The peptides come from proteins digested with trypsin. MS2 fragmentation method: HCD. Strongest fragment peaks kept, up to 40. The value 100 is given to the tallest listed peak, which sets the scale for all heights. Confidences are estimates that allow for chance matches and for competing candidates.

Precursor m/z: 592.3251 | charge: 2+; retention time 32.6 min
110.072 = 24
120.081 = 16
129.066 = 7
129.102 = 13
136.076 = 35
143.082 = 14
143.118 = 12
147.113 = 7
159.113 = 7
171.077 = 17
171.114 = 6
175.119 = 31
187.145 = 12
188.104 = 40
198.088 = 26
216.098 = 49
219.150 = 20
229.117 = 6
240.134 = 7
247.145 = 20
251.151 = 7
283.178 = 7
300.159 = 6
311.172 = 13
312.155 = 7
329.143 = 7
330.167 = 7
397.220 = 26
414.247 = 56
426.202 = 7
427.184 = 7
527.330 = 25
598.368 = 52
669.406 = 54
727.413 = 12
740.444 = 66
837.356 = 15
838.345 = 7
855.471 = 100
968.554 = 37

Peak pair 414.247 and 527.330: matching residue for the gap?
The difference is 113.083, which corresponds to leucine or isoleucine (L/I), residue mass 113.084.

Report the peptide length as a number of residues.
12 amino acid residues.

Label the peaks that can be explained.
175.119  y1 +R
414.247  y4 +PAA
527.330  y5 +I
598.368  y6 +A
669.406  y7 +A
740.444  y8 +A
855.471  y9 +D
968.554  y10 +L
216.098  b2 +NT
397.220  y4-NH3
198.088  b2-H2O
311.172  b3-H2O
312.155  b3-NH3
426.202  b4-H2O
427.184  b4-NH3
188.104  a2
143.082  int AA
229.117  int LD
240.134  int PAA
330.167  int TLD

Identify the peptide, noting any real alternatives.
NTLDAAAIPAAR (0.99)